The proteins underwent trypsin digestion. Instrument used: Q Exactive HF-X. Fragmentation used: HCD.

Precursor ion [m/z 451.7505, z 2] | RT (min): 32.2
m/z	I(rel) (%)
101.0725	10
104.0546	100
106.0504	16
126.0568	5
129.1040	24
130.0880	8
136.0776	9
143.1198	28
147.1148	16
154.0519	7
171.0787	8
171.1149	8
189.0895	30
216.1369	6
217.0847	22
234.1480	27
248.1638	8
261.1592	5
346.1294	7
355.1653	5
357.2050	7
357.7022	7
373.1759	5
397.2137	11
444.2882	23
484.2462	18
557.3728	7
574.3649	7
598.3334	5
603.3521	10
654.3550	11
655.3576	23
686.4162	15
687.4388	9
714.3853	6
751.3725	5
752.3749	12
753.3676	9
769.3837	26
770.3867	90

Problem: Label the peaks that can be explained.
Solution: y1 147.1148 | y2 248.1638 | y4 444.2882 | y5 557.3728 | y6 686.4162 | b2 217.0847 | b3 346.1294 | y1-H2O 129.1040 | y1-NH3 130.0880 | a2 189.0895

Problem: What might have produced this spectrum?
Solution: {"SEELPVTK": "99%"}

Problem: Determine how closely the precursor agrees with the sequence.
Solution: The calculated m/z comes out at 451.7451, for an error of +11.9 ppm.

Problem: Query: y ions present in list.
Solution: y1, y2, y4, y5 and y6.

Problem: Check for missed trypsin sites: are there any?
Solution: No site was missed.